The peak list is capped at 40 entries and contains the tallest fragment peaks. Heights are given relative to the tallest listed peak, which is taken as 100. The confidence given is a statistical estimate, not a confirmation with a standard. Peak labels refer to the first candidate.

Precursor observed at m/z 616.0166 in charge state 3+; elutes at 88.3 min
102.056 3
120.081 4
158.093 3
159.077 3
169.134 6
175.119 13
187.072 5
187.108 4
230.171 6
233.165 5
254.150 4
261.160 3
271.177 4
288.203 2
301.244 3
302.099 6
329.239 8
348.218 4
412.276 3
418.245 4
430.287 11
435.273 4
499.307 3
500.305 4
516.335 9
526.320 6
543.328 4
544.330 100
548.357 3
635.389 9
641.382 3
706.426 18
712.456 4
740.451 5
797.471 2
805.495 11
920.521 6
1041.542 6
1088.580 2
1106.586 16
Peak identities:
* 102.056 = Imm-E
* 120.081 = Imm-F
* 158.093 = y1-NH3
* 159.077 = internal AS
* 175.119 = y1
* 187.072 = internal GE
* 230.171 = tag ion
* 233.165 = internal IF-CO
* 254.150 = internal PVG
* 261.160 = internal IF
* 271.177 = y2-NH3
* 288.203 = y2
* 301.244 = a1
* 302.099 = internal GED
* 329.239 = b1
* 412.276 = b2-H2O
* 418.245 = y3-NH3
* 430.287 = b2
* 435.273 = y3
* 516.335 = a3
* 526.320 = b3-H2O
* 544.330 = b3
* 548.357 = y4
* 635.389 = y5
* 641.382 = b4
* 706.426 = y6
* 712.456 = a5
* 740.451 = b5
* 797.471 = b6
* 805.495 = y7
* 920.521 = y8
* 1041.542 = b8
* 1088.580 = y10-H2O
* 1106.586 = y10
Sequence: [+229.1629]-VTNPVGEDVASIFLR [99%]
PTMs: a TMT 6/10/11-plex tag on the N-terminus
Mass error: +4.4 ppm
Bonds covered: 14 of 14
Neutral mass: 1845.028 Da

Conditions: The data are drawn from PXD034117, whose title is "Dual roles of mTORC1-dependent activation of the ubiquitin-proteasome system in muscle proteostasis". Species sampled: Mus musculus. Sample conditions: material: skeletal muscle. Digestion was done with trypsin. Spectra from Q Exactive HF.